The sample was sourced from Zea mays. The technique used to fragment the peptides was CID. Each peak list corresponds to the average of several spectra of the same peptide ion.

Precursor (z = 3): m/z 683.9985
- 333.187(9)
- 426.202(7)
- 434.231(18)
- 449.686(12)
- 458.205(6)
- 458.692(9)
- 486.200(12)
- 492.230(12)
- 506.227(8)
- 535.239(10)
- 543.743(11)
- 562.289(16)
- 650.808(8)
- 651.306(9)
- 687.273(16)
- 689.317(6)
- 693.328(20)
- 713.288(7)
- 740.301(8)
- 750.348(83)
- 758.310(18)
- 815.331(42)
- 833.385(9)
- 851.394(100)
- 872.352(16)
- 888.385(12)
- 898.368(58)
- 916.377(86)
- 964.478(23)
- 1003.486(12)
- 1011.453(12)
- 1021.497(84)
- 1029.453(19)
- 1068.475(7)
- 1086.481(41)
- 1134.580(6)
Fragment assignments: 333.187 is y2; 434.231 is y3; 562.289 is y4; 693.328 is y5; 750.348 is y6; 851.394 is y7; 426.202 is y7 2+; 964.478 is y8; 1021.497 is y9; 1134.580 is y10; 486.200 is b4; 687.273 is b7; 758.310 is b8; 815.331 is b9; 916.377 is b10; 458.692 is b10 2+; 1029.453 is b11; 1086.481 is b12; 543.743 is b12 2+; 650.808 is b14 2+; 833.385 is y7-H2O; 1003.486 is y9-H2O; 740.301 is b8-H2O; 898.368 is b10-H2O; 449.686 is b10-H2O 2+; 1011.453 is b11-H2O; 506.227 is b11-H2O 2+; 1068.475 is b12-H2O; 458.205 is a4; 888.385 is a10; 651.306 is b14 2+ iso1
Suggested sequence: NAYHGGSAGTIGLTGMQTWK
Chance of being right: 99%
Molecular formula: C89H136N26O28S; Theoretical neutral mass: 2048.9738 Da; Bonds covered: 13 of 19